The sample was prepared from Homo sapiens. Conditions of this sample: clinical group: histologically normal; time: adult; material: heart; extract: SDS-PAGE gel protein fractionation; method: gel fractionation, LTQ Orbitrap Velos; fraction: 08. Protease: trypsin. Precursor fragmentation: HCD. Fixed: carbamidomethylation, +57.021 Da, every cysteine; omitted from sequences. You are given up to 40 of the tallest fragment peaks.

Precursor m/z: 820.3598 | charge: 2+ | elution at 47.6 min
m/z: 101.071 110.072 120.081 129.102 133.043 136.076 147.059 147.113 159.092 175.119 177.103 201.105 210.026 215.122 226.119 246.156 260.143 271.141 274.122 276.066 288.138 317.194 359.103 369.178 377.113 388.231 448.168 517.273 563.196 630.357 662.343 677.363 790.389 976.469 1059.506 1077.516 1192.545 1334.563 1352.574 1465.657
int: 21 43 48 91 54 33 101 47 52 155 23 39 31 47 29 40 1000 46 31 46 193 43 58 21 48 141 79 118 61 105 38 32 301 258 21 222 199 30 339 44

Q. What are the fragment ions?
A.
  175.119 y1 +R
  246.156 y2 +A
  317.194 y3 +A
  388.231 y4 +A
  517.273 y5 +E
  630.357 y6 +I
  790.389 y7 +C
  976.469 y8 +W
  1077.516 y9 +T
  1192.545 y10 +D
  1352.574 y11 +C
  1465.657 y12 +L
  288.138 b2 +[+43.0058]-ML
  448.168 b3 +C
  563.196 b4 +D
  1059.506 y9-H2O
  1334.563 y11-H2O
  147.059 a1
  260.143 a2
  274.122 internal LC
  276.066 internal CD
  359.103 internal CDT-H2O
  377.113 internal CDT
  133.043 immonium C(cam)
  159.092 immonium W

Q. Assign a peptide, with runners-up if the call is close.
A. [+43.0058]-MLCDTWCIEAAAR, secure, 99%

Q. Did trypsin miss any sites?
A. No, none.

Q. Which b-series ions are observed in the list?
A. b2, b3 and b4.

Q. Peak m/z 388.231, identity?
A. m/z 388.231, ion y4, the last 4 residues (AAAR), charge 1+.

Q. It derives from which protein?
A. Very long-chain specific acyl-CoA dehydrogenase, mitochondrial (ACADVL, P49748), residues 601 to 613.